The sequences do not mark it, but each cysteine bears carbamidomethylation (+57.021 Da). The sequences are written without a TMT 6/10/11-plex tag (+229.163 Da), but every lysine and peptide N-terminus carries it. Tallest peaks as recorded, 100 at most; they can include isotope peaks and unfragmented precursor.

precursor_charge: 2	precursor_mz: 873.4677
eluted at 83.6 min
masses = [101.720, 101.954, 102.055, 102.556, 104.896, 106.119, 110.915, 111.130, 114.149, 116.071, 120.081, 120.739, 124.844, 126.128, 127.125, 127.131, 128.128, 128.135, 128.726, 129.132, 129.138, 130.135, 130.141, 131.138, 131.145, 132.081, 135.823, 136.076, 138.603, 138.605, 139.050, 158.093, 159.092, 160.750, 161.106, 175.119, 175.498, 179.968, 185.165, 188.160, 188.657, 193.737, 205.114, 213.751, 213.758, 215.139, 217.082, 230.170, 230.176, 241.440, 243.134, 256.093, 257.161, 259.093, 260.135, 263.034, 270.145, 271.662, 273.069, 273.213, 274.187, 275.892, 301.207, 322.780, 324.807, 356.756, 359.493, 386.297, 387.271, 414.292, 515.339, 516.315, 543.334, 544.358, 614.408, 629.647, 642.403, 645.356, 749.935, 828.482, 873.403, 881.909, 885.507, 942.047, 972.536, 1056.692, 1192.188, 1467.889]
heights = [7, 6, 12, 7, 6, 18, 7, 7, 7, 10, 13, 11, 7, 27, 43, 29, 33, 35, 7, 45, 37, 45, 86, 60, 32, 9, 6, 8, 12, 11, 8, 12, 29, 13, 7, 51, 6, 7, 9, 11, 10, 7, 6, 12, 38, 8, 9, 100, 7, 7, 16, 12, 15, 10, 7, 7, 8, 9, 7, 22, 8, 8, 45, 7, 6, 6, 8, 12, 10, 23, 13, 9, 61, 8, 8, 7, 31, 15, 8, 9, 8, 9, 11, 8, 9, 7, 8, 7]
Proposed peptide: ALEVWGSEEELVR
Certainty: secure, 99%
Elemental formula: C75[13C]4H125N18[15N]O25
Bond coverage: 12 of 12
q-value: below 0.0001
Precursor neutral mass: 1744.921 Da
Order taken from the database: none
Assignments: Imm-E 102.06, reporter ion 126.13, reporter ion 127.13, reporter ion 127.13, reporter ion 128.13, reporter ion 128.14, reporter ion 129.13, reporter ion 129.14, reporter ion 130.14, reporter ion 130.14, reporter ion 131.14, reporter ion 131.15, y1-NH3 158.09, Imm-W 159.09, y1 175.12, whole tag 230.17, y2-NH3 257.16, a1 273.21, y2 274.19, b1 301.21, a2 386.30, y3 387.27, b2 414.29, a3 515.34, y4 516.32, b3 543.33, a4 614.41, b4 642.40, y5 645.36, b5 828.48, b6 885.51, b7 972.54

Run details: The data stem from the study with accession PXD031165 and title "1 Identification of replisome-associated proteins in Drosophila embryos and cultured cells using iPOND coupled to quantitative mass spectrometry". Sampled organism(s): Drosophila melanogaster. Sample details: material: whole embryos; time: 3-5 h after egg laying (post-MZT); extract: iPOND streptavidin pull-down of EdU-labelled nascent chromatin; multiplexed conditions: EdU pulse and thymidine chase replicates. The proteins were cleaved with trypsin. Fragmentation technique: HCD.